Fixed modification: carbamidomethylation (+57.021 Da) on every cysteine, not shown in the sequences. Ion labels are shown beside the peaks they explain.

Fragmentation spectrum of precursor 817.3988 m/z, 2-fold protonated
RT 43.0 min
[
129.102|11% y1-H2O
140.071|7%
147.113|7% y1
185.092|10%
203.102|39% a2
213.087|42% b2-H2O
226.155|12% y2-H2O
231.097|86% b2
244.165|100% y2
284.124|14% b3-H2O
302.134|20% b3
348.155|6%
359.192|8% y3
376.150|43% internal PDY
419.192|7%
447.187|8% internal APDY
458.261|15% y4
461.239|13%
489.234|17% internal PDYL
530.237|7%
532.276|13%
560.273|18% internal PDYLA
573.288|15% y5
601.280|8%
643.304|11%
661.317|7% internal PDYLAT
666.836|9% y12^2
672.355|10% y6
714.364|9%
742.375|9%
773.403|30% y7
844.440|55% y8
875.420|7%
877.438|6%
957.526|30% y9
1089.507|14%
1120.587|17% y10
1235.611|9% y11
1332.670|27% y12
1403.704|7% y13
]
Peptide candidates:
#1 TEAPDYLATVDVDPK 0.99
Modifications: none
Precursor mass error: -3.2 ppm
Intensity explained: 84%
Bonds covered: 13 of 14
Stretches of unproven order: T1-E2

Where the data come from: Biological source: Homo sapiens. These are HCD spectra.